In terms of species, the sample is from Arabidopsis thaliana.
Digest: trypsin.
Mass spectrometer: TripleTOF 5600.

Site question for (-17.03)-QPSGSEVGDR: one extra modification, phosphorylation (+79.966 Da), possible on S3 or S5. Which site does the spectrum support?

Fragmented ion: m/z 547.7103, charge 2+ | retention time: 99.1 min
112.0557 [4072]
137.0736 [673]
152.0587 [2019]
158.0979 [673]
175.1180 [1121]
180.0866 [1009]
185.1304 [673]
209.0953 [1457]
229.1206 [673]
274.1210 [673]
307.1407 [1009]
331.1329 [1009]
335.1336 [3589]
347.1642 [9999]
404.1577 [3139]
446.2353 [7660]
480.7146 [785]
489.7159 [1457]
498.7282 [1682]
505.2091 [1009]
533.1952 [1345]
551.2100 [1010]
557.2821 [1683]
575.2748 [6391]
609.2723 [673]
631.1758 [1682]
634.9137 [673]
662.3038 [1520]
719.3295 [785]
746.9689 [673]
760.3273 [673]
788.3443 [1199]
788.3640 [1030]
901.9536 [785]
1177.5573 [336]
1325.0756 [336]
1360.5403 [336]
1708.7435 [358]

The ion evidence from y6 at 662.3038 and y7 at 719.3295 matches a modified S3 and not a modification on S5. Position of the modification: S3. Written out: (-17.03)-QPS(+79.97)GSEVGDR.

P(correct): 0.99
Ions assigned: y1 = 175.1180; b2 = 209.0953; b4-H3PO4 = 335.1336; y3 = 347.1642; y4 = 446.2353; precursor-H3PO4^2 = 498.7282; b6-H3PO4 = 551.2100; y5 = 575.2748; b6-H2O = 631.1758; y6 = 662.3038; y7 = 719.3295; y8-H3PO4 = 788.3443